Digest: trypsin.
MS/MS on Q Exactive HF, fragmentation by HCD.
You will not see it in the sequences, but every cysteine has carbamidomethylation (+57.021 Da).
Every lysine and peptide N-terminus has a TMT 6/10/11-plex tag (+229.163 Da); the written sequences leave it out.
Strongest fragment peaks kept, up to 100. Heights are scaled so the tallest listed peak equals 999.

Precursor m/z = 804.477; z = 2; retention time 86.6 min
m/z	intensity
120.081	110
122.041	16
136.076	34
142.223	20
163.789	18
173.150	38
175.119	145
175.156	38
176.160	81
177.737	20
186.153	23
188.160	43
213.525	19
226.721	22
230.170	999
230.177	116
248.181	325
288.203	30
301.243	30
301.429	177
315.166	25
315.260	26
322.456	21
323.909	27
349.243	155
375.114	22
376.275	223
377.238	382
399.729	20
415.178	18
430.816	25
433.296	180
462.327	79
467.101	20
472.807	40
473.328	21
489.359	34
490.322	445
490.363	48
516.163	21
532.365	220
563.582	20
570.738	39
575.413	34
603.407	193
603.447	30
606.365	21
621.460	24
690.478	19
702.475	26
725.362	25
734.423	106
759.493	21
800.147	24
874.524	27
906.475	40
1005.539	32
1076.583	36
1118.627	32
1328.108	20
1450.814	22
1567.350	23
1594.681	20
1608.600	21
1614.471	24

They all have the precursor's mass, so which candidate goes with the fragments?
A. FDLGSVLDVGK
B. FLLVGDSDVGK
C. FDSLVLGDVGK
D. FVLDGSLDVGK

The answer is B, FLLVGDSDVGK. Ion types: b and y; matched: 5 for A, 14 for B, 5 for C and 5 for D.

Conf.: high, 99%
Ion assignments:
* 120.081 = F immonium
* 230.170 = tag ion
* 349.243 = a_1
* 375.114 = int(GDSD)
* 376.275 = y_1
* 377.238 = b_1
* 433.296 = y_2
* 462.327 = a_2
* 490.322 = b_2
* 532.365 = y_3
* 575.413 = a_3
* 603.407 = b_3
* 702.475 = b_4
* 734.423 = y_5
* 759.493 = b_5
* 874.524 = b_6
* 906.475 = y_7
* 1005.539 = y_8
* 1076.583 = b_8
* 1118.627 = y_9